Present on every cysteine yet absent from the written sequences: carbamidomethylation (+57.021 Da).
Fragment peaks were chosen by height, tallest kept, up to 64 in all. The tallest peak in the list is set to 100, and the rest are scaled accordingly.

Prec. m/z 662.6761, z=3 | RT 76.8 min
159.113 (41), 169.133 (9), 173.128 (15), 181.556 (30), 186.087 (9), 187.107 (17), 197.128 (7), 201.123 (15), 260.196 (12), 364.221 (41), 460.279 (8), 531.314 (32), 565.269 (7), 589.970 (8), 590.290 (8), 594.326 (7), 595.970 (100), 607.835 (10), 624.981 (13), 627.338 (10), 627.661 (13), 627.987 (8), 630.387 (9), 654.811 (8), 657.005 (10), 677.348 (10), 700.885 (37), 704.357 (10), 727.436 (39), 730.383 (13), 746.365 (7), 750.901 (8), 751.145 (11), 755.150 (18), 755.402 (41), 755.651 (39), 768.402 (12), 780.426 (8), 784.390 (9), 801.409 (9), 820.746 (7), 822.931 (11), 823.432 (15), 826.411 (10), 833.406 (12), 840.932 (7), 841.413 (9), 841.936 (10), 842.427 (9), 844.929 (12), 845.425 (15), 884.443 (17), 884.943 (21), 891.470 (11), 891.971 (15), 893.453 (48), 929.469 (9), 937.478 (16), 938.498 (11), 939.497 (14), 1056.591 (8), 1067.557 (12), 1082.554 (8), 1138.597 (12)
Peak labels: {"1082.55": "y10", "801.41": "y14(2+)", "844.93": "y15(2+)", "893.45": "y16(2+)", "595.97": "y16(3+)", "624.98": "y17(3+)", "201.12": "b2", "884.94": "b16(2+)", "884.44": "y16-H2O(2+)", "173.13": "a2", "657.01": "precursor-NH3(3+)", "845.43": "y15(2+) iso1"}
Hits:
- ISPSCLFVHQNVGEVTAK - probable
Modified residues: only the fixed ones
Matched intensity: 27%
Bond coverage: 6 of 17
Species: Mus musculus

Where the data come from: Sample source (organism): Mus musculus. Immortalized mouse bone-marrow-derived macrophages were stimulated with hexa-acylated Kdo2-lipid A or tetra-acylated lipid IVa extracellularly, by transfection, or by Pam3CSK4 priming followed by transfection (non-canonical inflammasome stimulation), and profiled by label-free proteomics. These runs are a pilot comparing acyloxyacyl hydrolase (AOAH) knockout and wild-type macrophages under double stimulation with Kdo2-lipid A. Sample conditions: strain: immortalized bone-marrow-derived macrophages (iBMDM); material: cells; genotype: wild type; treatment: Pam3CSK4 priming then transfected Kdo2-lipid A (double stimulation); time: 6 h priming then 24 h transfection. The protein sample was treated with trypsin for digestion. Note that the data were acquired on LTQ Orbitrap Elite with HCD fragmentation.